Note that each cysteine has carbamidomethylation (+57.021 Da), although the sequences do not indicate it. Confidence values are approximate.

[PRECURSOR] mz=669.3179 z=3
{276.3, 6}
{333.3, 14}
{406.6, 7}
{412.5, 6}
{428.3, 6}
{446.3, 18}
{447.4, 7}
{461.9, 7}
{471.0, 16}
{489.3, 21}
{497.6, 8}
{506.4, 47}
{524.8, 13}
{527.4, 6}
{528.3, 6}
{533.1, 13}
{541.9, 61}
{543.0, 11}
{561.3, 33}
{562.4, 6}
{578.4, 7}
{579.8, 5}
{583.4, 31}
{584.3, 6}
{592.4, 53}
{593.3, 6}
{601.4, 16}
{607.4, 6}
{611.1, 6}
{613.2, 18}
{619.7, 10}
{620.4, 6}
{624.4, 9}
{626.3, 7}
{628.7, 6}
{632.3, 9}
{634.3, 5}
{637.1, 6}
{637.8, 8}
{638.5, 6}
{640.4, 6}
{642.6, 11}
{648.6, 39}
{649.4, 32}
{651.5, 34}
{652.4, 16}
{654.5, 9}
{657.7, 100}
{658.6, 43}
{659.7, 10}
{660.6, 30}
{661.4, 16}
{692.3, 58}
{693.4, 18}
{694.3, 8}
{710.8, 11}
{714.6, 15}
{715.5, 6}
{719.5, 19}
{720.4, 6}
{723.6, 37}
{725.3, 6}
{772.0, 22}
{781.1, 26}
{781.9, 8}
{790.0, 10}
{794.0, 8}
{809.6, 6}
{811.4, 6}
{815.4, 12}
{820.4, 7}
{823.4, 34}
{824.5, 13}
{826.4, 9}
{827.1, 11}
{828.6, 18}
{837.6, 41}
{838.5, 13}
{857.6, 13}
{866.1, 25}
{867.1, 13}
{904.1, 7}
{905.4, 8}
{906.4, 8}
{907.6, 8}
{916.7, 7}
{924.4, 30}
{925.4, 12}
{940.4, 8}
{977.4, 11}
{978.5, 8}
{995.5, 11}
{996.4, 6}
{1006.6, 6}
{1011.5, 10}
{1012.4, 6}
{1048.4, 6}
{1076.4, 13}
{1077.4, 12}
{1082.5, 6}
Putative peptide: GEGRPEVSQAATMMDIGTR
Certainty: 99%
Mods: none
Monoisotopic mass: 2004.9357 Da
Precursor mass error: -1.9 ppm
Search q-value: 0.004
Neutral mass: 2004.932 Da
Cleavage: one end was not made by the enzyme
Residues the ladder does not order: G1-E6, S8-Q9
Peak assignments: 276.3: y2; 333.3: y3; 428.3: y4-H2O; 446.3: y4; 447.4: y4 M+1; 471.0: b9++; 506.4: b10++; 541.9: b11++; 561.3: y5; 562.4: y5 M+1; 583.4: b12-H2O++; 592.4: b12++; 626.3: b6; 657.7: b13++; 692.3: y6; 693.4: y6 M+1; 723.6: b14++; 725.3: b7; 772.0: b15-H2O++; 781.1: b15++; 823.4: y7; 824.5: y7 M+1; 837.6: b16++; 866.1: b17++; 906.4: y8-H2O; 907.6: b18-H2O++; 916.7: b18++; 924.4: y8; 925.4: y8 M+1; 940.4: b9; 995.5: y9; 996.4: y9 M+1; 1011.5: b10; 1012.4: b10 M+1; 1082.5: b11

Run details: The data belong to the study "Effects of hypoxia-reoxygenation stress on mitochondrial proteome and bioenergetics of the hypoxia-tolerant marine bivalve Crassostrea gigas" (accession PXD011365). Sample: Magallana gigas. Conditions of this sample: material: gill mitochondria; extract: phosphoprotein-enriched mitochondrial proteins. Cleaved with trypsin. Acquired with CID fragmentation. Fragments were measured at unit resolution, so match them within 0.5 m/z.